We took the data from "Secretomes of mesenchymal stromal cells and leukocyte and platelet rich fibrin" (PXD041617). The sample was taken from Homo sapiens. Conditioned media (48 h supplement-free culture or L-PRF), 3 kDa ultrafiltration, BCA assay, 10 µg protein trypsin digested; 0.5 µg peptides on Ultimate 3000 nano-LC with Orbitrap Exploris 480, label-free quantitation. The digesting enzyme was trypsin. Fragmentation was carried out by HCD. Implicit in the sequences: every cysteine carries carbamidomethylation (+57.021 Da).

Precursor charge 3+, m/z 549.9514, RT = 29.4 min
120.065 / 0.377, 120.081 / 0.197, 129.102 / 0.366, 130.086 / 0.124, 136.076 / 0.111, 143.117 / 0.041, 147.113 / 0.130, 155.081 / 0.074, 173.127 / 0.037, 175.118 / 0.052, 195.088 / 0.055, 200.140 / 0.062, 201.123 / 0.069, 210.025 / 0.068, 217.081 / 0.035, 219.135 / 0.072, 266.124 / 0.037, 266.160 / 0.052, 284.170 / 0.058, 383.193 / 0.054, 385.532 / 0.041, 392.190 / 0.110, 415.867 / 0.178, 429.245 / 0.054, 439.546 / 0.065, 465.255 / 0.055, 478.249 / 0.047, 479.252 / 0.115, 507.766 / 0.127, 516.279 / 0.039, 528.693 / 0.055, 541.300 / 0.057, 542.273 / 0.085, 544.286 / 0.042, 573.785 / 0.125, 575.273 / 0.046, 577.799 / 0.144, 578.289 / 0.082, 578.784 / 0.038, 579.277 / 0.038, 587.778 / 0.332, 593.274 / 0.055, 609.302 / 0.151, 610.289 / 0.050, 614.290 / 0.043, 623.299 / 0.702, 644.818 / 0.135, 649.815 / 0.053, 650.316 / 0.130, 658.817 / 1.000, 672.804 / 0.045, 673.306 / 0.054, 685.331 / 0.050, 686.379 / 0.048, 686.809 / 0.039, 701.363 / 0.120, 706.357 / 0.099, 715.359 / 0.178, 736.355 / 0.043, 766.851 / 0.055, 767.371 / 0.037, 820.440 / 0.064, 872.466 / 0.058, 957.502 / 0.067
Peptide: HRVQELGHGCAALVT
Chance of being right: 0.99
PTMs: only the fixed ones; Chemical formula: C69H114N24O21S; Precursor mass error: +0.8 ppm; Share of listed intensity explained: 46%; Cleavages seen: 8 of 14; Protein: Talin-1 (TLN1, Q9Y490); Protein positions: 1918-1932; Species: Homo sapiens; Measured neutral mass: 1646.832 Da
Marked peaks: y1 120.065; y2 219.135; b7 820.440; b8 957.502; b8++ 479.252; b9++ 507.766; b10++ 587.778; b11++ 623.299; b12++ 658.817; b13++ 715.359; y2-H2O 201.123; b11-H2O++ 614.290; b12-H2O++ 649.815; b13-H2O++ 706.357; internal GH 195.088